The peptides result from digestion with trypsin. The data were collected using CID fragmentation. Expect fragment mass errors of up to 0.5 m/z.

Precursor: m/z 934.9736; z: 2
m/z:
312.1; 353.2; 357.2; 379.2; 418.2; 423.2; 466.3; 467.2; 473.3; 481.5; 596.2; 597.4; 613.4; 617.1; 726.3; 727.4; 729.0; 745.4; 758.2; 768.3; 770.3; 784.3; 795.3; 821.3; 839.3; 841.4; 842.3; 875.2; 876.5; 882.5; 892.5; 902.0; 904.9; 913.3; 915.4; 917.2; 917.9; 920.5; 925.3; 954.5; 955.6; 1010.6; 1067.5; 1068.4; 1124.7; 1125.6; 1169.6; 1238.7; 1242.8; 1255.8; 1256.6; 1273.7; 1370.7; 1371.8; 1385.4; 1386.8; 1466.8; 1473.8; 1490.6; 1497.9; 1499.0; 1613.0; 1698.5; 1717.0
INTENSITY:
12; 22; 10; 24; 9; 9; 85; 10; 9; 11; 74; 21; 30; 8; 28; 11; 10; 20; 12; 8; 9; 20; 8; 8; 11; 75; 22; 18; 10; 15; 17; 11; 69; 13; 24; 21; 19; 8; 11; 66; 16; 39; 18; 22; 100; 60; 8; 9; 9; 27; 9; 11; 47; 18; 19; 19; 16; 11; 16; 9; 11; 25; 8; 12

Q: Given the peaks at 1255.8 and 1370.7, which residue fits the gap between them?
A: The difference is 114.9, which corresponds to aspartate (D), residue mass 115.0.

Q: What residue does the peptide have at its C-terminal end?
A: Lysine [K].

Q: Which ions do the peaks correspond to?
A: b3-H2O at 353.2, y3 at 379.2, y4 at 466.3, y4 iso1 at 467.2, y5 at 613.4, b6 at 745.4, b7-H2O at 784.3, y7 at 841.4, y7 iso1 at 842.3, b8 at 915.4, y8 at 954.5, y8 iso1 at 955.6, b9-H2O at 1010.6, y9 at 1067.5, y10 at 1124.7, y10 iso1 at 1125.6, b11-H2O or y11-NH3 at 1238.7, y11 at 1255.8, y12 at 1370.7, y12 iso1 at 1371.8, b13-NH3 at 1473.8, b13 at 1490.6, b15 at 1717.0

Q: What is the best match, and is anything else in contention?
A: EQLQDMGLIDLFSPEK(+6)
Chance of being right: 0.99